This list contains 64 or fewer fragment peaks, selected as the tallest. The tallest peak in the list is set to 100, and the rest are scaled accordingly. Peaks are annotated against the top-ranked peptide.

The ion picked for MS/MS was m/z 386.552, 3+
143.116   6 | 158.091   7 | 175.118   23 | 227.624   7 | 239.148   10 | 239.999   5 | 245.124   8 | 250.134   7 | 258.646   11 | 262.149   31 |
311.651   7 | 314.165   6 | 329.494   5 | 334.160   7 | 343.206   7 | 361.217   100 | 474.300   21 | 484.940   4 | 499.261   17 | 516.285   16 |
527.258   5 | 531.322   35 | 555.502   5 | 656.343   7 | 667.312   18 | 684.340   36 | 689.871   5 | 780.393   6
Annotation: y1 at 175.118, y2 at 262.149, y3 at 361.217, y4 at 474.300, y5 at 531.322, b4 at 499.261, b4²⁺ at 250.134, b5²⁺ at 314.165, b6 at 684.340, y1-NH3 at 158.091, y2-NH3 at 245.124, y3-H2O at 343.206, b2-NH3 at 239.148, b6-NH3 at 667.312, b6-NH3²⁺ at 334.160, b7-NH3 at 780.393, a6 at 656.343
Likeliest peptide: VRENQGIVSR
Probability: 99%
Alternatives: none
Modifications: none
Elemental formula: C47H84N18O16
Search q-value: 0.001
Order not fixed by the main ion series: V1-N4

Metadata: Enzyme: trypsin. The fragmentation method was HCD, and the measurements were made on Orbitrap Exploris 480.